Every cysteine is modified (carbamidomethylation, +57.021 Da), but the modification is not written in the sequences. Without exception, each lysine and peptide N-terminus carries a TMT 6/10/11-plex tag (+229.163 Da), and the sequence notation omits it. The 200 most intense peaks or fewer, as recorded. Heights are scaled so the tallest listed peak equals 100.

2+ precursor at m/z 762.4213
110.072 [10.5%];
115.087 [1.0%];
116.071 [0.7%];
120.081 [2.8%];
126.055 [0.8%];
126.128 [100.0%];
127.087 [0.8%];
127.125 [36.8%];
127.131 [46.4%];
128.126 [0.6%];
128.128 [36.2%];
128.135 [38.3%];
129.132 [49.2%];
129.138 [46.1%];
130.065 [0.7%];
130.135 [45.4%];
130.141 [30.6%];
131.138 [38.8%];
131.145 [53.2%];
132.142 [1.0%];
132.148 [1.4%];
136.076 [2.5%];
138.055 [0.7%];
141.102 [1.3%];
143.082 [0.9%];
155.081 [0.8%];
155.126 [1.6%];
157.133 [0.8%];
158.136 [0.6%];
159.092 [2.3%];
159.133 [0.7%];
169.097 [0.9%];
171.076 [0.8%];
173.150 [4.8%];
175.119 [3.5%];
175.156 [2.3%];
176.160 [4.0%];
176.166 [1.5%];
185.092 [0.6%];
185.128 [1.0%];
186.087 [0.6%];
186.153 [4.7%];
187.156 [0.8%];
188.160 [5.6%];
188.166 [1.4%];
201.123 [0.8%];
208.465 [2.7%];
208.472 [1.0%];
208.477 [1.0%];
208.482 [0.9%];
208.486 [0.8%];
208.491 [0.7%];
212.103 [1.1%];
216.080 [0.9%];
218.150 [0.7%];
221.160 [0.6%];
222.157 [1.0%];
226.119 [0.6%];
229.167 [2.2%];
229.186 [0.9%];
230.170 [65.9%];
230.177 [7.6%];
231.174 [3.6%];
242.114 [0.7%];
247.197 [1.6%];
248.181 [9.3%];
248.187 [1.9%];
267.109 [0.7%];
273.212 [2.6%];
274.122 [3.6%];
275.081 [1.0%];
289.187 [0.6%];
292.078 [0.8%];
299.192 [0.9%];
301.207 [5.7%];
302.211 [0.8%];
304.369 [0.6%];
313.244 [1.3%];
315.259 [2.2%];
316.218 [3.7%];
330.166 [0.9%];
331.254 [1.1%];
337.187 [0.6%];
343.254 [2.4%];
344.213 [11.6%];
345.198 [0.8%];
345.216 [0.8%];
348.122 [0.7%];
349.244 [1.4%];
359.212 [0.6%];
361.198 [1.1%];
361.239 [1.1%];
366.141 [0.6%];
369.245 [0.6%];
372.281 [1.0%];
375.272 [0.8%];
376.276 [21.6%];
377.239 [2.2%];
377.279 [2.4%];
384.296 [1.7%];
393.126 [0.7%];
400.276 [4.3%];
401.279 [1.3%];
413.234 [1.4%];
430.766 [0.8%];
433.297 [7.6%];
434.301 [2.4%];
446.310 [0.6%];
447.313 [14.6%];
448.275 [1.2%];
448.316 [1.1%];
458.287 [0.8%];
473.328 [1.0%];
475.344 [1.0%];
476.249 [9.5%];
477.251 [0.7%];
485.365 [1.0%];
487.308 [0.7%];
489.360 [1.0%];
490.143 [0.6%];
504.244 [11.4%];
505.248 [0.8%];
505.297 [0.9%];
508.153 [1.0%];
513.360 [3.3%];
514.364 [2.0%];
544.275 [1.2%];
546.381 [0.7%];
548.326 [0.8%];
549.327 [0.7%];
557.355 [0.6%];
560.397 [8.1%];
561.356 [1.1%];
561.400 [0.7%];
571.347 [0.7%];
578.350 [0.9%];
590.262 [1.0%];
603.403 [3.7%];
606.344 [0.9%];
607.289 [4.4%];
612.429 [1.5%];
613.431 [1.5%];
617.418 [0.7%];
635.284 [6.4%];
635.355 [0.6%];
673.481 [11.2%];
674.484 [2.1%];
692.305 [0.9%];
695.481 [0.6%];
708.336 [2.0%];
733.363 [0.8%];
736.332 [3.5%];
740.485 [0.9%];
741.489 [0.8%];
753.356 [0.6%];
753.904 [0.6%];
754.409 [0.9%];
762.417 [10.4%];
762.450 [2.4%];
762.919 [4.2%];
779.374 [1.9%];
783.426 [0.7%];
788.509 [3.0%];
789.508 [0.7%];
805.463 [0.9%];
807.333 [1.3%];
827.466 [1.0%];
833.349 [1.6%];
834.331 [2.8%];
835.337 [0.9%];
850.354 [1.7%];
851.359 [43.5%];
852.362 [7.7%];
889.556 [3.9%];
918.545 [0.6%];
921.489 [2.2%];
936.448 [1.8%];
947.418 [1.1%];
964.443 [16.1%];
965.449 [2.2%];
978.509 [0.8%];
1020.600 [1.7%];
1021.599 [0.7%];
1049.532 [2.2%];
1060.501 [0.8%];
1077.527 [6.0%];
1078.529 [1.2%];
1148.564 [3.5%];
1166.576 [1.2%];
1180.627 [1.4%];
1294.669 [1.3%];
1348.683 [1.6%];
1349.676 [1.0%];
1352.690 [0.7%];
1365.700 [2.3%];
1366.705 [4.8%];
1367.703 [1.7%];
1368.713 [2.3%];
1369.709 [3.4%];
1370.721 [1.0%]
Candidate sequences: {"NCMTDLLAK": "almost certain"}
Formula: C59[13C]8H116N14[15N]2O19S2; Monoisotopic mass: 1522.8253 Da; Precursor error: +1.8 ppm; Intensity explained: 79%; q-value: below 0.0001; From protein: Receptor expression-enhancing protein 5 (REEP5, Q00765); Residues: 17-25; Species: Homo sapiens; Precursor neutral mass: 1522.828 Da; Order not shown by the fragments: none
What each peak is: 376.276 y1+ +K; 447.313 y2+ +A; 560.397 y3+ +L; 673.481 y4+ +L; 788.509 y5+ +D; 889.556 y6+ +T; 1020.600 y7+ +M; 1180.627 y8+ +C; 344.213 b1+ +N; 504.244 b2+ +C; 635.284 b3+ +M; 736.332 b4+ +T; 851.359 b5+ +D; 964.443 b6+ +L; 1077.527 b7+ +L; 1148.564 b8+ +A; 833.349 b5-H2O+; 834.331 b5-NH3+; 947.418 b6-NH3+; 1060.501 b7-NH3+; 316.218 a1+; 476.249 a2+; 607.289 a3+; 708.336 a4+; 936.448 a6+; 1049.532 a7+; 753.904 parent-NH3++; 762.417 parent++; 157.133 internal LA-CO; 185.128 internal LA; 292.078 internal CM; 330.166 internal TDL; 348.122 internal MTD; 393.126 internal CMT; 508.153 internal CMTD; 230.170 tag ion; 126.128 reporter; 127.125 reporter; 127.131 reporter; 128.126 reporter; 128.128 reporter; 128.135 reporter; 129.132 reporter; 129.138 reporter; 130.135 reporter; 130.141 reporter; 131.138 reporter; 131.145 reporter; 132.142 reporter isotope; 132.148 reporter isotope; 231.174 tag ion isotope; 345.216 b1+ isotope; 377.279 y1+ isotope; 448.316 y2+ isotope; 477.251 a2+ isotope; 505.248 b2+ isotope; 561.400 y3+ isotope; 674.484 y4+ isotope; 754.409 parent-NH3++ isotope; 762.919 parent++ isotope; 789.508 y5+ isotope; 835.337 b5-NH3+ isotope; 852.362 b5+ isotope; 965.449 b6+ isotope; 1021.599 y7+ isotope; 1078.529 b7+ isotope

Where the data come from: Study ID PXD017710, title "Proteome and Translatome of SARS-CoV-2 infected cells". The biological source of the sample is Homo sapiens. Sample conditions: run type: fraction series; material: cells; fraction: 6. Enzyme used for proteolysis: trypsin. Spectra from Q Exactive HF, fragmentation method HCD.